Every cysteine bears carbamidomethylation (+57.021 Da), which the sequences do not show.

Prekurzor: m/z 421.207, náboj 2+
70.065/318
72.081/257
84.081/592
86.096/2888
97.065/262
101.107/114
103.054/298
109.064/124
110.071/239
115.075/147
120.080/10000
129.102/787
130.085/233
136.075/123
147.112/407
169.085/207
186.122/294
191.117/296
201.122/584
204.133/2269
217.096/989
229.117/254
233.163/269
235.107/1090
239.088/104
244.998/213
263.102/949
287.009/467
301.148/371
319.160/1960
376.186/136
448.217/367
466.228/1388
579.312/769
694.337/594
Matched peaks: Imm-K-NH3 at 84.081, Imm-L/I at 86.096, Imm-K at 101.107, Imm-F at 120.080, y1-H2O at 129.102, y1-NH3 at 130.085, y1 at 147.112, y2-H2O at 186.122, int. DI-CO at 201.122, y2 at 204.133, int. DI at 229.117, a2 at 235.107, b2 at 263.102, y3-H2O at 301.148, y3 at 319.160, b3 at 376.186, y4-H2O at 448.217, y4 at 466.228, y5 at 579.312, y6 at 694.337
Best match: FDIFN(+0.98)GK
Confidence in the match: 99%
Modified residues: deamidation on N5
Molecular formula: C40H56N8O12
Bond coverage: 6 of 6
Protein: Protein 4.1 homolog,Cytoskeletal protein 4.1,Band 4.1-like protein 1,Band 4.1-like protein 2,Protein 4.1,Band 4.1-like protein 3 (MEDL_32026, A0A8S3SC82)
Location: 318-324
Organism: Mytilus edulis
Precursor neutral mass: 840.399 Da
Order taken from the database: none

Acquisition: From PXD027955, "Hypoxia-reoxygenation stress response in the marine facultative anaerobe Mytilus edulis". The sample derives from Mytilus edulis. The study tests how isolated mitochondria of the blue mussel respond to acute hypoxia-reoxygenation stress (10 min anoxia then 15 min reoxygenation) compared with normoxic controls. Enriched mitochondrial phosphoproteins were analysed by label-free LC-MS/MS in five biological replicates per condition. Sample conditions: material: digestive gland mitochondria; extract: phosphoprotein enrichment; treatment: normoxic control. Enzyme: trypsin. Acquired on Q Exactive.